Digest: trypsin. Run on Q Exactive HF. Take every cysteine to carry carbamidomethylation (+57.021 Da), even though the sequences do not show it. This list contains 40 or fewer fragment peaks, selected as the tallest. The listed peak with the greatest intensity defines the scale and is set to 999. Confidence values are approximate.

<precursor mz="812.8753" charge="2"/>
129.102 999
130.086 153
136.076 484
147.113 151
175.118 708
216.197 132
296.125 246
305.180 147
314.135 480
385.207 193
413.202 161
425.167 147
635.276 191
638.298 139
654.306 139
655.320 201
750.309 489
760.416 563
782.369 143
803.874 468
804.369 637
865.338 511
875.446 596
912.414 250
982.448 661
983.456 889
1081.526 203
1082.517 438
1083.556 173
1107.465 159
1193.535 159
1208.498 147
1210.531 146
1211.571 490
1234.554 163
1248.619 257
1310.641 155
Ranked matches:
* YAREDDDLETLER: firm
Theoretical neutral mass: 1623.7376 Da
Bond coverage: 7 of 12
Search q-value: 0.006
Identified fragments:
y1 +R 175.118
y6 760.416
y7 +D 875.446
y10 +EDD 1234.554
b5 635.276
b6 +D 750.309
b7 +D 865.338
b9 +LE 1107.465
b10 +T 1208.498
p-H2O++ 803.874
p-NH3++ 804.369
immonium Y 136.076